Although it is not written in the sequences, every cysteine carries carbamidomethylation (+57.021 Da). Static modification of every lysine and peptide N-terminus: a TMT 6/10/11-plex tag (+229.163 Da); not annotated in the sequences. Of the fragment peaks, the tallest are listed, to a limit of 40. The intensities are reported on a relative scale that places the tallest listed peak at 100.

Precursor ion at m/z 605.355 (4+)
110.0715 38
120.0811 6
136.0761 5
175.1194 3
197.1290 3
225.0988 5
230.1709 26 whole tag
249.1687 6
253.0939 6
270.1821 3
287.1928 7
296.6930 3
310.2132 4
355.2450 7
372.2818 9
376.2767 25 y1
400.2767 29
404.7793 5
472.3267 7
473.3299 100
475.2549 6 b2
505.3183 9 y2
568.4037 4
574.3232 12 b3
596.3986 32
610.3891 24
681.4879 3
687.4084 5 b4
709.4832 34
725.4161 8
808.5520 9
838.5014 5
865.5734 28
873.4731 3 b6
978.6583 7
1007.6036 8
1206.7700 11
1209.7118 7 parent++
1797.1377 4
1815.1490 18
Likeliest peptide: MNVLADALKSINNAEK, very likely, 90%
Chemical formula: C97[13C]12H187N24[15N]3O31S
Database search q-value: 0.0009
Source protein: Small ribosomal subunit protein uS8 (RPS15A, P62244)
Protein positions: 4-19
Species: Homo sapiens
Measured neutral mass: 2417.391 Da
Residues whose order the peaks leave open: M1-N2, A5-D6, A7-A14

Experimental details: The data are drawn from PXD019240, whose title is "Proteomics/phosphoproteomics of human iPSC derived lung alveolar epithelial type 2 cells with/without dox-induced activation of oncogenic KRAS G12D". The biological source of the sample is Homo sapiens. Sample details: strain: iPSC line with NKX2-1 GFP and SFTPC tdTomato reporters; material: iPSC-derived alveolar epithelial type 2 cells; genotype: doxycycline-inducible KRAS G12D in AAVS1; extract: whole proteome; tmt mix: doxycycline vs vehicle. The proteins had been digested by trypsin. The instrument was Q Exactive HF-X. Multiply charged fragments may be listed at their singly charged m/z, since the data were charge-deconvoluted.